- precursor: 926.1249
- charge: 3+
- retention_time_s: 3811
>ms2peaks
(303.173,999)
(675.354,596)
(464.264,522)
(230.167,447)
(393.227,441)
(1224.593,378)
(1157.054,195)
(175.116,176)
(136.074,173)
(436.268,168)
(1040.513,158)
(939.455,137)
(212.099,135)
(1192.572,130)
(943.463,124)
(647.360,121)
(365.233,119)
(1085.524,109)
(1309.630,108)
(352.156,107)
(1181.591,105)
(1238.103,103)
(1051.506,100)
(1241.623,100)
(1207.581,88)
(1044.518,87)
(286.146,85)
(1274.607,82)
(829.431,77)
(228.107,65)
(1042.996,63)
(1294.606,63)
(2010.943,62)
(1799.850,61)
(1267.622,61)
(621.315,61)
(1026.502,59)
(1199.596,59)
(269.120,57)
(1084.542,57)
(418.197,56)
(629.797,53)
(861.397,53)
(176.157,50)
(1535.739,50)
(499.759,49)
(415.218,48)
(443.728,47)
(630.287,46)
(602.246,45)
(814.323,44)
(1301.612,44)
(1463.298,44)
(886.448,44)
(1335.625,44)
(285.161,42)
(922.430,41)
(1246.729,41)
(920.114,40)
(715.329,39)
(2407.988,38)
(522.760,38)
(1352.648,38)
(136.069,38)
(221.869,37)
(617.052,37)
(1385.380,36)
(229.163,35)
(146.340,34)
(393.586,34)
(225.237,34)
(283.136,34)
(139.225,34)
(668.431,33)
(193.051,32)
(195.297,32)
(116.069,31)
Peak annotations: {"175.116": "y1", "303.173": "y2", "418.197": "y3", "1241.623": "y10", "621.315": "y10^2+", "1051.506": "y19^2+", "1157.054": "y21^2+", "1192.572": "y22^2+", "393.227": "b1", "464.264": "b2", "675.354": "b4", "829.431": "b6", "886.448": "b7", "1044.518": "b9", "1207.581": "b10", "1294.606": "b11", "1535.739": "b13", "285.161": "y2-H2O", "286.146": "y2-NH3", "943.463": "y7-NH3", "1040.513": "y8-NH3", "1224.593": "y10-NH3", "1352.648": "y11-NH3", "1042.996": "y19-NH3^2+", "1026.502": "b9-H2O", "1799.850": "b16-NH3", "365.233": "a1", "436.268": "a2", "647.360": "a4", "920.114": "parent-H2O^3+", "212.099": "int(PN)", "269.120": "int(NPG)", "283.136": "int(APN)", "136.074": "immonium Y", "230.167": "cleaved tag"}
Hits:
* [TMT6plex]-YAPNPGGGTYSLQPSPC[Carbamidomethyl]LLRDQR, 0.99
Error: -15.7 ppm; Intensity explained: 73%; Bond coverage: 12 of 22; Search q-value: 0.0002; Protein's organism: Mus musculus

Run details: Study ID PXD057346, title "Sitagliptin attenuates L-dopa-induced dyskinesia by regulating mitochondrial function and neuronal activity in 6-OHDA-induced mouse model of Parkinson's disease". Source organism: Mus musculus. Sample details: run type: fraction series; material: striatum; mixed conditions: vehicle + L-dopa and sitagliptin + L-dopa; fraction: fraction 07. Enzyme: trypsin. Data were collected with HCD fragmentation on Orbitrap Exploris 240.